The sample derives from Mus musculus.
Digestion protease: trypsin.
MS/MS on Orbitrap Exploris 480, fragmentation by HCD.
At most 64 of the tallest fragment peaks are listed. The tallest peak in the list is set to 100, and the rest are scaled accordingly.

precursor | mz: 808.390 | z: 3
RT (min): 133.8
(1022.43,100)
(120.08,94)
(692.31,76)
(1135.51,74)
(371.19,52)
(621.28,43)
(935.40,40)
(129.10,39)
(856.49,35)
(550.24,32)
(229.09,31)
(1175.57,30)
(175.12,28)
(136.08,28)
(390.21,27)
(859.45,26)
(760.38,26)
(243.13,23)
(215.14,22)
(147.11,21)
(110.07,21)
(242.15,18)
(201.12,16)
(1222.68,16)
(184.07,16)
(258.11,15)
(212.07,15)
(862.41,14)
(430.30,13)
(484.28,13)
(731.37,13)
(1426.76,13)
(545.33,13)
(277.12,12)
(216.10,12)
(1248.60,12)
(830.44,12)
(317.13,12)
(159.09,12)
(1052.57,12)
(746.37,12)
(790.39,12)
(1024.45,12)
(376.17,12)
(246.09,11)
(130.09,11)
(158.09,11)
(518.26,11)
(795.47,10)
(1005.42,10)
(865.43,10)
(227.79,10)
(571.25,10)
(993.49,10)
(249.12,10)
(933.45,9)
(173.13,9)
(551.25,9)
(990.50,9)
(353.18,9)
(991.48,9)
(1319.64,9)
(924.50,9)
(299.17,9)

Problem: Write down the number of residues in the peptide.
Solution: Residue count: 21.

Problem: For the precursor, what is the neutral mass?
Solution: M = (m/z − 1.00728) × 3 = 2422.148 Da.

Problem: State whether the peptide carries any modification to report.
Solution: Yes, the peptide carries carbamidomethylation on C18.

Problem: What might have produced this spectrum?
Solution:
1. IEQIFEVMNAILSQDAAC[Carbamidomethyl]SQR | 0.99

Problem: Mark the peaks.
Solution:
- 1022.43: y9
- 120.08: immonium F
- 692.31: y6
- 1135.51: y10
- 371.19: b3
- 621.28: y5
- 935.40: y8
- 550.24: y4
- 1175.57: b10
- 175.12: y1
- 390.21: y3
- 859.45: b7
- 760.38: b6
- 243.13: b2
- 215.14: a2
- 242.15: QI internal
- 201.12: LS internal
- 258.11: EQ internal
- 484.28: b4
- 277.12: FE internal
- 216.10: SQ internal
- 1248.60: y11
- 317.13: MNA internal
- 246.09: MN internal
- 158.09: y1-NH3
- 518.26: EQIF internal
- 249.12: FE-CO internal
- 173.13: LS-CO internal
- 990.50: b8
- 353.18: b3-H2O
- 1319.64: y12
- 299.17: NAI internal
Likely interfering peptide: NNFSDTGNFGFGIQEHIDLGIK (3+, m/z 808.39): y1 147.11, b2 229.09, y4 430.30, y5 545.33, y7 795.47, y9 1052.57, y11 1222.68, y13 1426.76